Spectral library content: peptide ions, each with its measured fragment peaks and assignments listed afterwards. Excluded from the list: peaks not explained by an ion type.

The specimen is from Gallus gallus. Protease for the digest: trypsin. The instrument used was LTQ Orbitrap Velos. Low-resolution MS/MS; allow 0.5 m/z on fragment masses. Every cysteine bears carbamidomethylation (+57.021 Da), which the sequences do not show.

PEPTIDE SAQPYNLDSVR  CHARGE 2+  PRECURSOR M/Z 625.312
287.09, 70 b3
361.23, 37 y3
476.25, 89 y4
477.16, 26 y4 isotope
482.49, 132 y8++
537.54, 365 y9-H2O++
546.55, 417 y9++
589.37, 54 y5
590.45, 23 y5 isotope
661.36, 12 b6
703.46, 40 y6
704.57, 14 y6 isotope
774.42, 24 b7
775.58, 12 b7 isotope
866.54, 22 y7
963.58, 999 y8
964.56, 448 y8 isotope
Confidence in the match: 0.99